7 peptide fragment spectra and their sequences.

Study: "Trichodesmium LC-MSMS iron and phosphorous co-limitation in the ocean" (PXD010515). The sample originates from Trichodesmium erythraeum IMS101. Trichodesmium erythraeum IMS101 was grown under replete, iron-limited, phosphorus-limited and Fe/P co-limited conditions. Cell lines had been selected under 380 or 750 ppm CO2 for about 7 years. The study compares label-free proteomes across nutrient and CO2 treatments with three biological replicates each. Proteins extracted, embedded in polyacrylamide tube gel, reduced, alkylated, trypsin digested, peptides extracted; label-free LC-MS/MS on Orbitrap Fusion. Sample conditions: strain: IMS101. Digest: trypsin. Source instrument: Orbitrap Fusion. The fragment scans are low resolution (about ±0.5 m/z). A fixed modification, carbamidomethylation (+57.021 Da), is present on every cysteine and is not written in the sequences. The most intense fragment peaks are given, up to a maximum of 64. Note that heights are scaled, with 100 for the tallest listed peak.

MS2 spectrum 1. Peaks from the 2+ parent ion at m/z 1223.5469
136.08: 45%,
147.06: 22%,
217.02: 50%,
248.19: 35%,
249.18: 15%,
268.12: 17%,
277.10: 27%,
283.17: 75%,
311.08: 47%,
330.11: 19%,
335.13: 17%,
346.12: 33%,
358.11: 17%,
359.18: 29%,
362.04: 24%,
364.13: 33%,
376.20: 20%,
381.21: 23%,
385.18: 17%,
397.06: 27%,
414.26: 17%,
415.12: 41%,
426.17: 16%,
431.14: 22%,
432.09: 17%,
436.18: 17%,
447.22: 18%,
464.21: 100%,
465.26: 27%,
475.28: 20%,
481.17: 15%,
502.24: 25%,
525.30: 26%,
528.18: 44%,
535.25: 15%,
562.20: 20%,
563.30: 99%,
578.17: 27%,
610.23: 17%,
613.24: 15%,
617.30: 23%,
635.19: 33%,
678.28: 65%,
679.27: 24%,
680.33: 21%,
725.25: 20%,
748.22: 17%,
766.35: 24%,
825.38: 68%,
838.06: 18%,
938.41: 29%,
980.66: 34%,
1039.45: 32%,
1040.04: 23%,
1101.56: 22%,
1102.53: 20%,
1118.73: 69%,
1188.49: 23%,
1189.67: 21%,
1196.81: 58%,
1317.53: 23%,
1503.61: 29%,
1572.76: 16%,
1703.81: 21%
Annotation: 147.06 y1, 248.19 y2, 464.21 y4, 563.30 y5, 678.28 y6, 825.38 y7, 938.41 y8, 1101.56 y9, 1188.49 y10, 1317.53 y11, 1503.61 y13, 1703.81 y15, 311.08 b2, 426.17 b3, 359.18 y3-H2O, 447.22 y4-NH3, 1572.76 y14-H2O, 725.25 b6-H2O, 283.17 a2, 465.26 y4 iso1, 679.27 y6 iso1, 1189.67 y10 iso1
Candidate sequences:
  YFDTSELSGEESYLFDVSETK - 99%

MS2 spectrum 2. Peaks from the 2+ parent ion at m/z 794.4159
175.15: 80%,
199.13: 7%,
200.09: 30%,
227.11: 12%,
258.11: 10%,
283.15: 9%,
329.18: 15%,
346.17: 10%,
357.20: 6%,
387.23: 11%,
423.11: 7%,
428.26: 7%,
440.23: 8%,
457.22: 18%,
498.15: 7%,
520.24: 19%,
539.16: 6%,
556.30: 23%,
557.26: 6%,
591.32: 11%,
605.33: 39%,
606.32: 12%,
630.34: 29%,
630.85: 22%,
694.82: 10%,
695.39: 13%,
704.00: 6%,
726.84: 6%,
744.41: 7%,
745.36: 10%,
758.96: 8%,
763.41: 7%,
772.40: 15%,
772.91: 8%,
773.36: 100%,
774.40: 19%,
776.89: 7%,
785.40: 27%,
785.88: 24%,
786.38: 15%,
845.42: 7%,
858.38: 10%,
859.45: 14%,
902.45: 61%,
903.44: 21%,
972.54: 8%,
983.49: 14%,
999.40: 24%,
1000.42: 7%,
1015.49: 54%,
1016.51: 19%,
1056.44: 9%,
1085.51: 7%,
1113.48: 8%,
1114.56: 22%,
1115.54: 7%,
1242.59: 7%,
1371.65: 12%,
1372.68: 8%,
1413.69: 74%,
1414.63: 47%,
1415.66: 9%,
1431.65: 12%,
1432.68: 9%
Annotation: 175.15 y1, 605.33 y5, 630.34 y11++, 694.82 y12++, 758.96 y13++, 200.09 b2, 329.18 b3, 457.22 b4, 556.30 b5, 983.49 b9, 1413.69 b13, 744.41 y6-NH3, 845.42 y7-NH3, 902.45 y8-NH3, 1114.56 y10-NH3, 1242.59 y11-NH3, 1371.65 y12-NH3, 440.23 b4-NH3, 539.16 b5-NH3, 785.40 parent-H2O++, 557.26 b5 iso1, 606.32 y5 iso1, 903.44 y8-NH3 iso1, 1115.54 y10-NH3 iso1, 1372.68 y12-NH3 iso1, 1414.63 b13 iso1
Candidate sequences:
  AQEQVIGTRPFADR - 99%

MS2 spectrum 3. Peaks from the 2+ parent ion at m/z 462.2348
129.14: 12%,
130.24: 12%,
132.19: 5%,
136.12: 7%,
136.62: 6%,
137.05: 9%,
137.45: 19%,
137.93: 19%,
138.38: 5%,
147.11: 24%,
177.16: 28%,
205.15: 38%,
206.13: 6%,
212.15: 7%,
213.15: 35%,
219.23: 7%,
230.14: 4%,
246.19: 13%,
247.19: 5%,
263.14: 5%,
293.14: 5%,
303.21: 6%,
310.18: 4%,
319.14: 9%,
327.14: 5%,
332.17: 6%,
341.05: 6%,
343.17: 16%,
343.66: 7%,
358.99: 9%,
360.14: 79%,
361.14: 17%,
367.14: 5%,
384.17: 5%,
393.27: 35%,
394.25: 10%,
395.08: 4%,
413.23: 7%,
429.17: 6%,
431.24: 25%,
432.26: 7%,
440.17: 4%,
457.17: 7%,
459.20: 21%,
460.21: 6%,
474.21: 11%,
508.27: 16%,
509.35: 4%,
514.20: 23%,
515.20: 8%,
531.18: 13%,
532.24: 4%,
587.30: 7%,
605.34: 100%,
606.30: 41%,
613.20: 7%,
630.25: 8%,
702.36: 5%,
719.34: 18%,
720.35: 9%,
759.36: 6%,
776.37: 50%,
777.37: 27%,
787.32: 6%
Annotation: 147.11 y1, 246.19 y2, 393.27 y3, 508.27 y4, 605.34 y5, 303.21 y5++, 719.34 y6, 360.14 y6++, 776.37 y7, 205.15 b2, 319.14 b3, 531.18 b5, 777.37 b7, 129.14 y1-H2O, 587.30 y5-H2O, 702.36 y6-NH3, 514.20 b5-NH3, 177.16 a2, 394.25 y3 iso1, 509.35 y4 iso1, 515.20 b5-NH3 iso1, 532.24 b5 iso1, 606.30 y5 iso1, 720.35 y6 iso1
Candidate sequences:
  FGNPDFVK - 99%

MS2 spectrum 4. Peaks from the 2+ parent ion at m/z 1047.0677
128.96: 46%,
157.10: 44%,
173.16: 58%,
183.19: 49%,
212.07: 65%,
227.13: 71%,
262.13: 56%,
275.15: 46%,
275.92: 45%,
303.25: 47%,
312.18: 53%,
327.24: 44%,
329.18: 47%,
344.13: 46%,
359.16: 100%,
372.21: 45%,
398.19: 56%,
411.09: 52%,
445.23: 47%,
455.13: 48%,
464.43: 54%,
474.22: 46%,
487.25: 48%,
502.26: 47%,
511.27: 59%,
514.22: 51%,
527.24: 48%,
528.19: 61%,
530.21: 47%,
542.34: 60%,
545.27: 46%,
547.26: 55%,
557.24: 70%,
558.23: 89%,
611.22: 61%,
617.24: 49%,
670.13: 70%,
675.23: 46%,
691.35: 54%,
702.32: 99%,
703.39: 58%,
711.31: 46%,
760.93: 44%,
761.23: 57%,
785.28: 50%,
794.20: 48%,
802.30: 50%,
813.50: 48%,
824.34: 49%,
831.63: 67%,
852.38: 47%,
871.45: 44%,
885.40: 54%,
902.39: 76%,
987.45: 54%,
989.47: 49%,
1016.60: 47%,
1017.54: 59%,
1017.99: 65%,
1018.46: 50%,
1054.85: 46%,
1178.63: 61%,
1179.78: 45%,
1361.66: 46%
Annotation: 275.15 y2, 487.25 y4, 558.23 y5, 702.32 y7, 902.39 y9, 1178.63 y11, 802.30 b7, 785.28 b7-NH3, 703.39 y7 iso1, 1179.78 y11 iso1
Candidate sequences:
  INPNFSELYISLGSALVQK - 90%

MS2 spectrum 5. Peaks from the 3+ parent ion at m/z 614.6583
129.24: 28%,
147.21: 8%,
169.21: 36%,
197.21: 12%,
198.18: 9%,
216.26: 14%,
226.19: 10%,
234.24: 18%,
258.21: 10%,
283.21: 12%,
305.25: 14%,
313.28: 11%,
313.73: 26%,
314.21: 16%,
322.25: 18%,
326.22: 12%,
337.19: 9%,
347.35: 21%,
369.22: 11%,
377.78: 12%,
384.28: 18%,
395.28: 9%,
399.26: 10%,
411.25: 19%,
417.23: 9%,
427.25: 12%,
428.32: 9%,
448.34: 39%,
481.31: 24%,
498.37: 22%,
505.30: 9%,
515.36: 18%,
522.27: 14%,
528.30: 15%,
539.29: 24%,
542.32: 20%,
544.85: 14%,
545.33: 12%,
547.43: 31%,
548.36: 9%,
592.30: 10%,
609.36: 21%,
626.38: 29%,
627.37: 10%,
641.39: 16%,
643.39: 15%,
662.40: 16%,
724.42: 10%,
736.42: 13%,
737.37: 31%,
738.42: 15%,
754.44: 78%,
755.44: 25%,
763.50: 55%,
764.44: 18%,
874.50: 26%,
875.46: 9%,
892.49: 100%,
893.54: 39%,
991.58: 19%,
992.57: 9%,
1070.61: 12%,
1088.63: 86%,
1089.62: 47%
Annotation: 147.21 y1, 234.24 y2, 347.35 y3, 448.34 y4, 547.43 y5, 662.40 y6, 763.50 y7, 892.49 y8, 991.58 y9, 1088.63 y10, 544.85 y10++, 313.28 b3, 384.28 b4, 498.37 b5, 626.38 b6, 313.73 b6++, 754.44 b7, 377.78 b7++, 481.31 b5-NH3, 736.42 b7-H2O, 737.37 b7-NH3, 417.23 b8-H2O++, 216.26 b2 or y2-H2O, 548.36 y5 iso1, 627.37 b6 iso1, 738.42 b7-NH3 iso1, 755.44 b7 iso1, 764.44 y7 iso1, 893.54 y8 iso1, 992.57 y9 iso1, 1089.62 y10 iso1
Candidate sequences:
  KSPANQQPVETDVTLSK - 99%

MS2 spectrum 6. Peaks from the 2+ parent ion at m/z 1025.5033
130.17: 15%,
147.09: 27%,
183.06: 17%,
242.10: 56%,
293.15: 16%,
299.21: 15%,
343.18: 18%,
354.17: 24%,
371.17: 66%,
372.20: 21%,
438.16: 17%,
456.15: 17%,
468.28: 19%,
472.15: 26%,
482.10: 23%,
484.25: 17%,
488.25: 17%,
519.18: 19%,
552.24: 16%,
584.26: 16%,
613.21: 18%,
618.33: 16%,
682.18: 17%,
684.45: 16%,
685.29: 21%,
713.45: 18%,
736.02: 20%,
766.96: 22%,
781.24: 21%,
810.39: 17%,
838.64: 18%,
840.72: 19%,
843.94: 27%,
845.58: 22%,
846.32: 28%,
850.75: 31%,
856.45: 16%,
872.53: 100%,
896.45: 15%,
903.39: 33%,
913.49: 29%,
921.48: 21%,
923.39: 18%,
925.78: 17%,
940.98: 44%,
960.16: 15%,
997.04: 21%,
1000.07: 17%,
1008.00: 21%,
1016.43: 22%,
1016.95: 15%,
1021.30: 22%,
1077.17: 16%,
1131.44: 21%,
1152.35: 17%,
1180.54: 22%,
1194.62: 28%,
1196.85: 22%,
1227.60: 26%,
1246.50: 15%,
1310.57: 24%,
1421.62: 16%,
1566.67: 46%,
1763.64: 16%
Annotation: 147.09 y1, 810.39 y6, 1194.62 y9, 1566.67 y12, 242.10 b2, 371.17 b3, 484.25 b4, 856.45 b7, 766.96 b12++, 1421.62 y11-NH3, 354.17 b3-NH3, 343.18 a3, 584.26 a5, 713.45 a6, 1016.43 parent-H2O++
Candidate sequences:
  IQELQEDVERYEEELK - 90%

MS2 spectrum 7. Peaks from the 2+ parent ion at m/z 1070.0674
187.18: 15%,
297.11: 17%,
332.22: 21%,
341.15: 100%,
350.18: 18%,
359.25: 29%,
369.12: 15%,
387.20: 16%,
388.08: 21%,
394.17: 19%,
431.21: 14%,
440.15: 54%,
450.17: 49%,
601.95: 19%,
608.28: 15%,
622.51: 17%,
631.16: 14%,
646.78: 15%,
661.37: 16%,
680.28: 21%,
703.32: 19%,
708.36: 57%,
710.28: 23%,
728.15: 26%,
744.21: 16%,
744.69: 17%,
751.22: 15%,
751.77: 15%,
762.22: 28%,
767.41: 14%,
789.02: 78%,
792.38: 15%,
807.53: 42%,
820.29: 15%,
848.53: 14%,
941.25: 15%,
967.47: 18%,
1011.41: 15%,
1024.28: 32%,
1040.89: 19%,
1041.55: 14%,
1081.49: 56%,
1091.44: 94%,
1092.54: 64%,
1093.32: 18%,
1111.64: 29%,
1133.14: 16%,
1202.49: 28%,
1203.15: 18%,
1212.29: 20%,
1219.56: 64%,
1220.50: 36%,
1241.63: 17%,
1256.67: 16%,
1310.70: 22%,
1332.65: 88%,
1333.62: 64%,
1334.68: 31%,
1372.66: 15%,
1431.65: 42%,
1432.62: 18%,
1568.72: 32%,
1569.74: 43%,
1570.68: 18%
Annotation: 450.17 y4, 767.41 y7, 1091.44 y10, 1219.56 y11, 1332.65 y12, 1431.65 y13, 1568.72 y14, 359.25 b4, 708.36 b7, 807.53 b8, 1372.66 b13, 1202.49 y11-NH3, 341.15 b4-H2O, 440.15 b5-H2O, 1256.67 b12-NH3, 680.28 a7, 1092.54 y10 iso1, 1220.50 y11 iso1, 1333.62 y12 iso1, 1432.62 y13 iso1
Candidate sequences:
  ASVTVLHVIQPQVTSEGMSR - 90%